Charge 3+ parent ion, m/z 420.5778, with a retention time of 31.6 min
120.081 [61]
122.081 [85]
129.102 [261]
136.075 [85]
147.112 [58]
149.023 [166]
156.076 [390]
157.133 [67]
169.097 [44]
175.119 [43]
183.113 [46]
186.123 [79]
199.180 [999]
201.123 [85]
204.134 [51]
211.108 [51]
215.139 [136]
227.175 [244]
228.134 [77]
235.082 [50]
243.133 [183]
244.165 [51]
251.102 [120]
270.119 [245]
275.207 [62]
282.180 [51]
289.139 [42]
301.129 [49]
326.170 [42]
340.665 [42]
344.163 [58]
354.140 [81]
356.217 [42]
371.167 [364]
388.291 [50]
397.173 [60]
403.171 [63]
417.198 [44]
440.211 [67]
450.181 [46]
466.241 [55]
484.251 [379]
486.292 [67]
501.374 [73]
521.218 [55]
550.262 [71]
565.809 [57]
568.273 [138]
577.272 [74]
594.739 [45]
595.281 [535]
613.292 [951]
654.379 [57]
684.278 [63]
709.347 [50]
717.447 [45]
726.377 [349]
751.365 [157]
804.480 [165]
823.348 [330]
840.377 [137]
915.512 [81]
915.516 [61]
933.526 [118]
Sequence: LNVESSEIIKK - 99%
Modified residues: none; Formula: C55H98N14O19; Organism: Staphylococcus aureus; Measured neutral mass: 1258.712 Da
Marked peaks: 129.102: y1-H2O, 804.480: y7, 933.526: y8, 228.134: b2, 501.374: y4, 275.207: y2, 915.516: y8-H2O, 147.112: y1, 211.108: b2-NH3, 388.291: y3, 717.447: y6

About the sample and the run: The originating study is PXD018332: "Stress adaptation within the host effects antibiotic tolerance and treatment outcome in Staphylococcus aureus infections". Material from Staphylococcus aureus was analysed. Sample conditions: extract: insoluble protein fraction, trypsin digest. The protein sample was treated with trypsin for digestion. The instrument was Q Exactive.